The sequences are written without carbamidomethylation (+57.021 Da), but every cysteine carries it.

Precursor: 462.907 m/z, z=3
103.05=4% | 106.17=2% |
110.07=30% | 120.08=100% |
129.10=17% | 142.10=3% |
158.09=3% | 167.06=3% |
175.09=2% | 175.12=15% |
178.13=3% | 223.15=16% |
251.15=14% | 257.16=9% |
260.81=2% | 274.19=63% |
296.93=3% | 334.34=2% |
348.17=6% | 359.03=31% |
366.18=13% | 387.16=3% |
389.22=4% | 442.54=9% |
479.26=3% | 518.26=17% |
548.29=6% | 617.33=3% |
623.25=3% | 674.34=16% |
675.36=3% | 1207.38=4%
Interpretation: HIDLSFGVEDVR
How sure: 99%
Modified residues: none | Explained intensity: 77% | Cleavages seen: 9 of 11
Assigned peaks:
103.05=4% "?" | 106.17=2% "?" |
110.07=30% "imm(H)" | 120.08=100% "imm(F)" |
129.10=17% "?" | 142.10=3% "?" |
158.09=3% "y1-NH3" | 167.06=3% "?" |
175.09=2% "?" | 175.12=15% "y1" |
178.13=3% "?" | 223.15=16% "a2" |
251.15=14% "b2" | 257.16=9% "y2-NH3" |
260.81=2% "?" | 274.19=63% "y2" |
296.93=3% "?" | 334.34=2% "?" |
348.17=6% "b3-H2O" | 359.03=31% "?" |
366.18=13% "b3" | 387.16=3% "?" |
389.22=4% "y3" | 442.54=9% "?" |
479.26=3% "b4" | 518.26=17% "y4" |
548.29=6% "b5-H2O" | 617.33=3% "y5" |
623.25=3% "?" | 674.34=16% "y6" |
675.36=3% "?" | 1207.38=4% "?"

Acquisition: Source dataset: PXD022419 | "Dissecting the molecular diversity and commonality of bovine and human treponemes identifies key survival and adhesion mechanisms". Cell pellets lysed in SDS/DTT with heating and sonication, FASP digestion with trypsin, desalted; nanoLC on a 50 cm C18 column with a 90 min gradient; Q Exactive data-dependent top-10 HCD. Sample details: material: cell pellet. The digesting enzyme was trypsin. The instrument was Q Exactive.